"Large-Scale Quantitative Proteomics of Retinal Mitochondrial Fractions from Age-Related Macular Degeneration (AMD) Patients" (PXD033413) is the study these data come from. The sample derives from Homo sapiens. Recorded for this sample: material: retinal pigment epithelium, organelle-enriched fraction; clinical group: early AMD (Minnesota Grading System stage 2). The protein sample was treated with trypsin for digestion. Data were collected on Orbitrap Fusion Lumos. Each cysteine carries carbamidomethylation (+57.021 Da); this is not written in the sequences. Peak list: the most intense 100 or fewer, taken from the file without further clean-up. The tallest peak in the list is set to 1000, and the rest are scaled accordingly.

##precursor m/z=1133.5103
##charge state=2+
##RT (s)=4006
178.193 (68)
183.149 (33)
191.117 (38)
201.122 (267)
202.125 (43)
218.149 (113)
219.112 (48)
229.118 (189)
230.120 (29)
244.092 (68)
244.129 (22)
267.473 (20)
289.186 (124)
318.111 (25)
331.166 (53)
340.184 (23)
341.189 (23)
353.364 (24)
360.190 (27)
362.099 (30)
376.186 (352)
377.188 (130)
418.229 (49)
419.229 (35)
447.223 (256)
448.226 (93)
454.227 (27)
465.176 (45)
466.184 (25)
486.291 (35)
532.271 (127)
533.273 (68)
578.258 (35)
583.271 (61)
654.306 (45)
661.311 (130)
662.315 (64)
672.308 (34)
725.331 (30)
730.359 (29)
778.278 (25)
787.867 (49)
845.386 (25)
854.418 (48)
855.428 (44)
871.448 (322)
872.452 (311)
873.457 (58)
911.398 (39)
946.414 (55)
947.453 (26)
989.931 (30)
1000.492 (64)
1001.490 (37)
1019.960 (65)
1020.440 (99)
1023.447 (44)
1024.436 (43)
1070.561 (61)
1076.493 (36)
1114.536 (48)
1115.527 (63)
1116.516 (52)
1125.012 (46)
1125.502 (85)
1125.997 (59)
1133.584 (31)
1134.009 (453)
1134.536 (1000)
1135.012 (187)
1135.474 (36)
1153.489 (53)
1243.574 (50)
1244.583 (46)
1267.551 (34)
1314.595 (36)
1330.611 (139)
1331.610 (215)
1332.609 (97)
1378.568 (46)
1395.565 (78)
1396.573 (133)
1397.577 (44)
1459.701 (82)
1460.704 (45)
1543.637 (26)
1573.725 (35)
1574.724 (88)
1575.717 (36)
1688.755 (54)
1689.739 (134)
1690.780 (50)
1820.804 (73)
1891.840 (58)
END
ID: DIFAMDDKSENEPIENEAAK, very high, 99%
Precursor mass error: -2.1 ppm | Matched intensity: 52% | Bond coverage: 15 of 19 | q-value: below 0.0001 | Protein: Succinate--CoA ligase [GDP-forming] subunit beta, mitochondrial (SUCLG2, Q96I99) | Residues: 272-291 | Species: Homo sapiens | Precursor neutral mass: 2265.006 Da | Order not fixed by the main ion series: D1-I2, D7-K8, P13-I14, A19-K20
Peaks accounted for:
* 218.149 = y2
* 289.186 = y3
* 418.229 = y4
* 532.271 = y5
* 661.311 = y6
* 871.448 = y8
* 1000.492 = y9
* 1114.536 = y10
* 1243.574 = y11
* 1330.611 = y12
* 1573.725 = y14
* 1688.755 = y15
* 229.118 = b2
* 376.186 = b3
* 447.223 = b4
* 578.258 = b5
* 1023.447 = b9
* 1395.565 = b12
* 854.418 = y8-NH3
* 201.122 = a2
* 419.229 = a4
* 191.117 = int FA-CO
* 219.112 = int FA
* 244.092 = int EN
* 244.129 = int DK
* 318.111 = int AMD
* 340.184 = int EPI
* 362.099 = int MDD
* 454.227 = int NEPI
* 465.176 = int FAMD
* 583.271 = int PIENE
* 654.306 = int PIENEA
* 202.125 = a2 isotope
* 230.120 = b2 isotope
* 377.188 = b3 isotope
* 448.226 = b4 isotope
* 533.273 = y5 isotope
* 662.315 = y6 isotope
* 855.428 = y8-NH3 isotope
* 872.452 = y8 isotope
* 873.457 = y8 2nd isotope
* 1001.490 = y9 isotope
* 1244.583 = y11 isotope
* 1331.610 = y12 isotope
* 1332.609 = y12 2nd isotope